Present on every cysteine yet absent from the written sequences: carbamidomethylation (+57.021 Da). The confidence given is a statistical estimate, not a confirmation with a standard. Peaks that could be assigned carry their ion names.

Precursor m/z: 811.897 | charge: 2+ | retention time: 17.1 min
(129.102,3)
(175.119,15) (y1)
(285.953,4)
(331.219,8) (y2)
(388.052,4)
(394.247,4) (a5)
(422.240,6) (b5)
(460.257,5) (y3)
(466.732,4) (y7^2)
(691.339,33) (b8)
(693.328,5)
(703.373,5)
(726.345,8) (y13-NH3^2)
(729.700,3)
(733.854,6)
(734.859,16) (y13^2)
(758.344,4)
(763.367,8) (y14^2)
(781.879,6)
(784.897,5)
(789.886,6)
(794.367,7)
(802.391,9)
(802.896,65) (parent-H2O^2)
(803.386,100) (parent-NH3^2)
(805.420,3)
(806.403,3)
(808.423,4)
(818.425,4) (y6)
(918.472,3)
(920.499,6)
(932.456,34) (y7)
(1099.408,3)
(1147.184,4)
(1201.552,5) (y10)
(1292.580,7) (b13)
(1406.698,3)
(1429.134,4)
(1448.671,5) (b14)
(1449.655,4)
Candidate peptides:
1. PGPGLGPDNQTEERR [99%]
PTMs: none
Chemical formula: C66H107N23O25
Theoretical neutral mass: 1621.7808 Da
Neutral mass: 1621.779 Da

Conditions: Recorded for this sample: run type: standard. Dissociation method: HCD. The peptides are synthetic standards.